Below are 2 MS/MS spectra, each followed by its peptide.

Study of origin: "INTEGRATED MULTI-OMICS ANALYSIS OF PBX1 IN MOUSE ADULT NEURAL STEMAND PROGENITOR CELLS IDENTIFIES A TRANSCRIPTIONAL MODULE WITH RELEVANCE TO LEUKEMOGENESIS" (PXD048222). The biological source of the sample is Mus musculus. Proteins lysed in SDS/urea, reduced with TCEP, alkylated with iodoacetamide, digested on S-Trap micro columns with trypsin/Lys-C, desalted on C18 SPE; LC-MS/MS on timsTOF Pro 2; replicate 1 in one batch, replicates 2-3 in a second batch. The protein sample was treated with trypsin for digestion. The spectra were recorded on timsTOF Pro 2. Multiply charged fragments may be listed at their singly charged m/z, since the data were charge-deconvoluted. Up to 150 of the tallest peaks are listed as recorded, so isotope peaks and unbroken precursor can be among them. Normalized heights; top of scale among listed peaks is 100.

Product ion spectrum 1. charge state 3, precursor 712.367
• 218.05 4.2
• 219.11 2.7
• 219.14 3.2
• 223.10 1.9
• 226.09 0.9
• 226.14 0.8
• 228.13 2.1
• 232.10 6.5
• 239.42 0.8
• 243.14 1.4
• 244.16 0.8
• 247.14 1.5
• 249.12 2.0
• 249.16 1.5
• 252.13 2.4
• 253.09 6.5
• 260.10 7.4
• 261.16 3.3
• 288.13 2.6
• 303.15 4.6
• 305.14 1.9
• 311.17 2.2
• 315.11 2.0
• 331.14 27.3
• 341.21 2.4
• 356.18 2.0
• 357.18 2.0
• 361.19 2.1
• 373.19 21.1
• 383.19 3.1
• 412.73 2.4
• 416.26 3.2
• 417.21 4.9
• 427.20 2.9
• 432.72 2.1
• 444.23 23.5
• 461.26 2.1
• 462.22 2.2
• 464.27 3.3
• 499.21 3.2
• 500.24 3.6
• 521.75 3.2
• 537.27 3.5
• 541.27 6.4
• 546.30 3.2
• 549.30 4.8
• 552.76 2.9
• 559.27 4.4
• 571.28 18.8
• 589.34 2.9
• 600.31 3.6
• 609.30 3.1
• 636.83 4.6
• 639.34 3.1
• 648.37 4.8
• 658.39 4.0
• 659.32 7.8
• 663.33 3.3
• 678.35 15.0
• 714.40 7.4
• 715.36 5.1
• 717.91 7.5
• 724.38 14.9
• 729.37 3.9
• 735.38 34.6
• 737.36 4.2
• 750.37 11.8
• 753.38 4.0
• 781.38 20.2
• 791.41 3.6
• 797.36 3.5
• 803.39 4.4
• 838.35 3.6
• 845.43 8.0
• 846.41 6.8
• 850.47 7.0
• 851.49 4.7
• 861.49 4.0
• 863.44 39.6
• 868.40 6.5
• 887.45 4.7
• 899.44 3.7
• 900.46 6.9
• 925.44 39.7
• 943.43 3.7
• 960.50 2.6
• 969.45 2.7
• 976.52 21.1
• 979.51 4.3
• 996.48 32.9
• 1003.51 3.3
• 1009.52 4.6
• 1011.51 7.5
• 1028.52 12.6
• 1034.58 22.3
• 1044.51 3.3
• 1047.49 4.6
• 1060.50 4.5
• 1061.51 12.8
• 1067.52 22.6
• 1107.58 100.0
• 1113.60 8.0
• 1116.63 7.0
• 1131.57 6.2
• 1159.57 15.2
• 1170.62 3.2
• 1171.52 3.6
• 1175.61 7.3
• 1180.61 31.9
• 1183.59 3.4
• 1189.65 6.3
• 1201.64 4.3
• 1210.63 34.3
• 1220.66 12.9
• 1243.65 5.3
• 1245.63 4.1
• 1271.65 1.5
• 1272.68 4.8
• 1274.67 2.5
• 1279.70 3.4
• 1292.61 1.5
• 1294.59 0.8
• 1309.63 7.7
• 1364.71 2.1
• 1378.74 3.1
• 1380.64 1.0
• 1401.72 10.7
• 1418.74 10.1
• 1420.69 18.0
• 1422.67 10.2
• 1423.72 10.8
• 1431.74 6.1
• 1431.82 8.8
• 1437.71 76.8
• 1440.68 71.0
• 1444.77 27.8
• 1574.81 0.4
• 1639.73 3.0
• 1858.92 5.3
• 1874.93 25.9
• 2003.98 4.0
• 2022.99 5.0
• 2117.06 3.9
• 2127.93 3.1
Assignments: 416.26 y3, 678.35 y5, 735.38 y6, 863.44 y7, 976.52 y8, 887.45 y16 2+, 1874.93 y17, 1011.51 y18 2+, 261.16 b2, 1060.50 b10, 1159.57 b11, 1272.68 b12, 636.83 b12 2+, 729.37 b14 2+, 845.43 y7-H2O, 846.41 y7-NH3, 1243.65 y11-H2O, 2003.98 y18-H2O, 943.43 b9-H2O, 521.75 b10-H2O 2+, 571.28 b11-H2O 2+, 1440.68 b14-NH3, 1131.57 a11
Candidate sequences:
1) IFTSNSHSSVVLQGFDQLR (0.90)

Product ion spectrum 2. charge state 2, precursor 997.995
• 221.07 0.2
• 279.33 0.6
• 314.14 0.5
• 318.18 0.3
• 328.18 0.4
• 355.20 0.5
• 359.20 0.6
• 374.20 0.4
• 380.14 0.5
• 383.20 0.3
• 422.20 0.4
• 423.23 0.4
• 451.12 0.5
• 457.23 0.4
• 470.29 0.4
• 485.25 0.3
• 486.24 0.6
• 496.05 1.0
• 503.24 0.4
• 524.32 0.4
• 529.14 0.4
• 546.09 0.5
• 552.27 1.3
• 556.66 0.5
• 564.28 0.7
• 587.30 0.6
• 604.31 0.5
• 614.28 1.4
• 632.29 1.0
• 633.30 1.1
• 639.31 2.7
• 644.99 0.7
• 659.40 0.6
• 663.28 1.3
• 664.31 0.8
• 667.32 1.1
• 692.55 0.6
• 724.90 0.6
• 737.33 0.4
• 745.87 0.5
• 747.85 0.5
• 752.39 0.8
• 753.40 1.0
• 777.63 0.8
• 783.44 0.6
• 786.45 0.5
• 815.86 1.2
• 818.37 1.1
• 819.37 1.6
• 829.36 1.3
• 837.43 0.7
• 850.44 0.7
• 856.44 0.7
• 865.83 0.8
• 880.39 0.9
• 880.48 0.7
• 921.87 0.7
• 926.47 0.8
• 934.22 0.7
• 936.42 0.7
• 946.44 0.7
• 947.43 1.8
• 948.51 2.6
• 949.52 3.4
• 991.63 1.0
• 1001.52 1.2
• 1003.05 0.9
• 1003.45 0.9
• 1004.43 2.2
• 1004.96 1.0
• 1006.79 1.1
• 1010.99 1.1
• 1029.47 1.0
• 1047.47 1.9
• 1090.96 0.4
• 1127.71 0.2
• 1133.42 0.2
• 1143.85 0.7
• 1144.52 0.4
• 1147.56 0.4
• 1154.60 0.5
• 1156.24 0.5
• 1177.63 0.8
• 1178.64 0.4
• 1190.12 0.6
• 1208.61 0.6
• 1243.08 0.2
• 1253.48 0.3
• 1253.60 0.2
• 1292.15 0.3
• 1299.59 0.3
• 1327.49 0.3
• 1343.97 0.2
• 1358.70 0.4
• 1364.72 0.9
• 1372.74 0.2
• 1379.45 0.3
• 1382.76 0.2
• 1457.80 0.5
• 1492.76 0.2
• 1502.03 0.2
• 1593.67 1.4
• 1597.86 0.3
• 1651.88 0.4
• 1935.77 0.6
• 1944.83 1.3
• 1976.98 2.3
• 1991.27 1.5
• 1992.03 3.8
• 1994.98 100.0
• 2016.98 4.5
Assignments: 423.23 y3, 552.27 y4, 639.31 y5, 752.39 y6, 948.51 y8, 1177.63 y10, 503.24 b6, 632.29 b7, 818.37 b8, 1047.47 b10, 1144.52 b11, 614.28 b7-H2O, 1029.47 b10-H2O, 1994.98 precursor
Candidate sequences:
1) GSSLGTEWQTPVISETFR (0.90)